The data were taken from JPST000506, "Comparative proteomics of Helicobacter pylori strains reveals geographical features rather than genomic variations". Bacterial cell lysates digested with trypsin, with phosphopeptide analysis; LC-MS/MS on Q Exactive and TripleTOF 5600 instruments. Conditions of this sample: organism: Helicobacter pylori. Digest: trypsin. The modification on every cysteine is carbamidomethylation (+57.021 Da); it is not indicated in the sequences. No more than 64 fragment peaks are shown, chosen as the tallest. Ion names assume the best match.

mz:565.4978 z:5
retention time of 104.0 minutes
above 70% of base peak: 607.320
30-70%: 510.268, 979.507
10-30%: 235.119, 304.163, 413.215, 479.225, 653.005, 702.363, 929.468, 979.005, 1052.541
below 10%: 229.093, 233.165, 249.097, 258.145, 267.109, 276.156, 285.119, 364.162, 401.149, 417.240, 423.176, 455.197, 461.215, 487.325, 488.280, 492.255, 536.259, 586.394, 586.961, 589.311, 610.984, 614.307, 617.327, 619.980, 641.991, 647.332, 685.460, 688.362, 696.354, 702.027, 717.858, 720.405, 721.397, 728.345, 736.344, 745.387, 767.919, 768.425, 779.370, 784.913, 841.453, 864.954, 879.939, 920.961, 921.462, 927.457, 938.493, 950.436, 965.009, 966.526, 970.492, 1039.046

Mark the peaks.
229.093,b2
235.119,PH internal
249.097,HE-H2O internal
258.145,y2-H2O
267.109,HE internal
276.156,y2
304.163,y5++
364.162,PHE internal
413.215,y3
423.176,b4
461.215,PPHE internal
492.255,y4-H2O
510.268,y4
536.259,b5
586.961,b16+++
589.311,y5-H2O
607.320,y5
619.980,b17+++
653.005,b18+++
702.027,b19+++
702.363,b19+++ isotope
720.405,y6
879.939,b16++
920.961,b17-NH3++
921.462,b17-NH3++ isotope
929.468,b17++
950.436,b9
970.492,b18-NH3++
979.005,b18++
979.507,b18++ isotope
1052.541,b19++

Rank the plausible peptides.
1. NNGHLIEGDRPNRGEVVVFIPPHEK - 0.99

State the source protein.
Signal peptidase I (lepB, A0AAE7ART3, Helicobacter pylori), residues 76 to 100.

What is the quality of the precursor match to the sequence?
Theoretical m/z 565.4988; mass error -1.8 ppm.

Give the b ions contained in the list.
b2, b4, b5, b9, b16, b17, b18 and b19.